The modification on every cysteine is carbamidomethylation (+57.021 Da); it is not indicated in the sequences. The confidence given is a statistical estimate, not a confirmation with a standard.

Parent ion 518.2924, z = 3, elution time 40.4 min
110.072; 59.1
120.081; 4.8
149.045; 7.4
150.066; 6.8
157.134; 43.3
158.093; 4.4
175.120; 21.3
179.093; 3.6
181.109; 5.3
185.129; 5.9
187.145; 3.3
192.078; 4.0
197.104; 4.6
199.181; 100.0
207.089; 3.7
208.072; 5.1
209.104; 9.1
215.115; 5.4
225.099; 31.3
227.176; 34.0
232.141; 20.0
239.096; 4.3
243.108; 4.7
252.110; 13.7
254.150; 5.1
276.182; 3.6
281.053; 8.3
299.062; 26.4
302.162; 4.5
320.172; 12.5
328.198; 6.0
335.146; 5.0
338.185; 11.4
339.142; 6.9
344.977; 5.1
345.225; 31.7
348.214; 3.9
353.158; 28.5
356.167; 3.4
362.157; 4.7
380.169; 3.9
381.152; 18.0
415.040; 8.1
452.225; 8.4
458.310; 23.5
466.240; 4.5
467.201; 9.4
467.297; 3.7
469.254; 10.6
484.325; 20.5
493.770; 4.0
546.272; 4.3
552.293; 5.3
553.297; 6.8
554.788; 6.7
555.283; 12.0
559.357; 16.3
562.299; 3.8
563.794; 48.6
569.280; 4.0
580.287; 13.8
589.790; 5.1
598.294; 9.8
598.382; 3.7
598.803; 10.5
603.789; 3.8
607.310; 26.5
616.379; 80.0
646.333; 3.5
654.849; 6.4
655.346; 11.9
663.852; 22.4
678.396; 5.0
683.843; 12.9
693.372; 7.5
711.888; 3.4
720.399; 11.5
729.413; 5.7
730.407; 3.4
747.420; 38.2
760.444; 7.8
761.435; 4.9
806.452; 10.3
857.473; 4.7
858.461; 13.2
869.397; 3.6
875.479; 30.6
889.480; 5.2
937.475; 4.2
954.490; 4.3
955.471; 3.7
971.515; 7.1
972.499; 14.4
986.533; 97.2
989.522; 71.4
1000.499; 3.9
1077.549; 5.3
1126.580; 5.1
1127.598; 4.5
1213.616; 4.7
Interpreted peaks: 175.12 -> y1 +R; 232.14 -> y2 +G; 345.23 -> y3 +I; 458.31 -> y4 +I; 559.36 -> y5 +T; 616.38 -> y6 +G; 747.42 -> y7 +M; 875.48 -> y8 +Q; 989.52 -> y9 +N; 1126.58 -> y10 +H; 563.79 -> y10²⁺; 1213.62 -> y11 +S; 607.31 -> y11²⁺; 663.85 -> y12²⁺ +I; 720.40 -> y13²⁺ +L; 227.18 -> b2 +LL; 678.40 -> b6; 806.45 -> b7 +Q; 469.25 -> b8²⁺ +M; 158.09 -> y1-NH3; 215.12 -> y2-NH3; 328.20 -> y3-NH3; 729.41 -> y7-H2O; 857.47 -> y8-H2O; 971.52 -> y9-H2O; 972.50 -> y9-NH3; 554.79 -> y10-H2O²⁺; 555.28 -> y10-NH3²⁺; 654.85 -> y12-H2O²⁺; 711.89 -> y13-NH3²⁺; 1077.55 -> b10-H2O; 199.18 -> a2; 197.10 -> int SH-CO; 207.09 -> int SH-H2O; 225.10 -> int SH; 243.11 -> int NQ; 252.11 -> int HN; 320.17 -> int ISH-H2O; 338.19 -> int ISH; 339.14 -> int SHN; 380.17 -> int HNQ; 452.23 -> int ISHN; 467.20 -> int SHNQ; 110.07 -> immonium H
First choice: LLISHNQMGTIIGR (confidence 0.99)
Calculated monoisotopic mass: 1551.8555 Da; Matched intensity: 62%; Cleavages seen: 13 of 13; Precursor neutral mass: 1551.855 Da

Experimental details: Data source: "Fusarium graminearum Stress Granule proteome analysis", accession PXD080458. Biological source: Fusarium graminearum. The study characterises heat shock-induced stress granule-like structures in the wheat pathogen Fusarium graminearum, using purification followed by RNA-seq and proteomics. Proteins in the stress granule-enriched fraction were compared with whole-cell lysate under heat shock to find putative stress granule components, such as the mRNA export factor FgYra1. Sample details: extract: stress granule-enriched fraction. Proteins were subjected to digestion with trypsin. Spectrometer: Q Exactive.